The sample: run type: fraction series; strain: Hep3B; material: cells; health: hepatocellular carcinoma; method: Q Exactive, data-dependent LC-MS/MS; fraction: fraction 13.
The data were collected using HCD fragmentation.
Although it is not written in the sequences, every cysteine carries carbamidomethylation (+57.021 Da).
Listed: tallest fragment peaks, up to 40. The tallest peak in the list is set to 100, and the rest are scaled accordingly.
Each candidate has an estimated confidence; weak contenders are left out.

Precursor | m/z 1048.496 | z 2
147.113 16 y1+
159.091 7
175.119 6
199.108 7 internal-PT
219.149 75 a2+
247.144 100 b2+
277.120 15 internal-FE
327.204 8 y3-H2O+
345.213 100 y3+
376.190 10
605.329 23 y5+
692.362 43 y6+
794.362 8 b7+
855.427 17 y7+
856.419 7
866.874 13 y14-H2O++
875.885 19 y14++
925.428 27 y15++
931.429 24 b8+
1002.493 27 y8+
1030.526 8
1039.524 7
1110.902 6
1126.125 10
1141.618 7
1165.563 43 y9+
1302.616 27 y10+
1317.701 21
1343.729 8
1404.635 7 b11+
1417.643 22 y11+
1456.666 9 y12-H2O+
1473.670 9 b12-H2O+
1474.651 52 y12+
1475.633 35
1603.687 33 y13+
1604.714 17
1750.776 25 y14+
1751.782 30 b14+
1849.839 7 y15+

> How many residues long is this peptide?
17 residues.

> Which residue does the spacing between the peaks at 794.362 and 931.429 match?
Here the gap is 137.067, a match for histidine (H) with its residue mass of 137.059.

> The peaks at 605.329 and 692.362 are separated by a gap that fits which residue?
A difference of 87.033 is observed; it matches serine (S), residue mass 87.032.

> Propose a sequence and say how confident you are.
1) FVVFEGN[+0.9840]HYFYSPYPTK - 99%

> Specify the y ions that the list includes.
y1, y3, y5, y6, y7, y8, y9, y10, y11, y12, y13, y14 and y15.